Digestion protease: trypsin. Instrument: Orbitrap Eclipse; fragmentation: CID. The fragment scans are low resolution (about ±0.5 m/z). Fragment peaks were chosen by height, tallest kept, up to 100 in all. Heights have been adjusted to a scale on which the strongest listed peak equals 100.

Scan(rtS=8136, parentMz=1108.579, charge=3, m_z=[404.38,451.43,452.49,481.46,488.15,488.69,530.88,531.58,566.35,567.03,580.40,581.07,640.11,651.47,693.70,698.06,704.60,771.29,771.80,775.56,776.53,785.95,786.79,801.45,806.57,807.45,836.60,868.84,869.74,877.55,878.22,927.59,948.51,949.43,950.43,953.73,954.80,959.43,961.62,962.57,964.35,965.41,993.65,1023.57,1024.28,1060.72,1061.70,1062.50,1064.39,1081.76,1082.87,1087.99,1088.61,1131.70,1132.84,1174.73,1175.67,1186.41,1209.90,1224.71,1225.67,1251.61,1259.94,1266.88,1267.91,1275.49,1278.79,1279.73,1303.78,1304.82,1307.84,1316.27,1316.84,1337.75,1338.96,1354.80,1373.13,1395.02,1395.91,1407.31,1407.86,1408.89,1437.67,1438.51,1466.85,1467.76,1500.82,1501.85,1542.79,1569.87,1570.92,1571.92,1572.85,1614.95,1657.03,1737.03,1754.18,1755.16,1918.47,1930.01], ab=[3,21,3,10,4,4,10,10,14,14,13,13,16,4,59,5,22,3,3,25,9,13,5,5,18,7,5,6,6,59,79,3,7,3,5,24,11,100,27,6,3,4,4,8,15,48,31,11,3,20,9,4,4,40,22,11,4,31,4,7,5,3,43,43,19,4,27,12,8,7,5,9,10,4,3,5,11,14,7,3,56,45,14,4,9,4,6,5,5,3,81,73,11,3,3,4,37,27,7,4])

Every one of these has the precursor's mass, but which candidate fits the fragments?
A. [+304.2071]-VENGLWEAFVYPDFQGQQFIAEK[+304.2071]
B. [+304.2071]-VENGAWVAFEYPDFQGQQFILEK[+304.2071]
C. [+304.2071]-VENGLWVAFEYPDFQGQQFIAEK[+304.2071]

Answer: B, [+304.2071]-VENGAWVAFEYPDFQGQQFILEK[+304.2071].

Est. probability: 99%
Labelled peaks: 404.38 is b1; 451.43 is y1; 452.49 is y1 M+1; 481.46 is b6 2+; 530.88 is b7 2+; 580.40 is y2; 640.11 is b9 2+; 693.70 is y3; 698.06 is y9 2+; 704.60 is b4; 775.56 is b5; 776.53 is b5 M+1; 785.95 is b11 2+; 806.57 is y4; 807.45 is y4 M+1; 877.55 is y12 2+; 953.73 is y5; 954.80 is y5 M+1; 959.43 is y13 2+; 961.62 is b6; 962.57 is b6 M+1; 1023.57 is y14 2+; 1060.72 is b7; 1061.70 is b7 M+1; 1081.76 is y6; 1082.87 is y6 M+1; 1131.70 is b8; 1186.41 is b18 2+; 1209.90 is y7; 1259.94 is b19 2+; 1266.88 is y8; 1267.91 is y8 M+1; 1275.49 is y18 2+; 1278.79 is b9; 1279.73 is b9 M+1; 1316.27 is b20 2+; 1373.13 is b21 2+; 1395.02 is y9; 1395.91 is y9 M+1; 1407.86 is b10; 1408.89 is b10 M+1; 1437.67 is b22 2+; 1570.92 is b11; 1571.92 is b11 M+1; 1657.03 is y11; 1737.03 is y12-NH3; 1754.18 is y12; 1755.16 is y12 M+1; 1930.01 is b14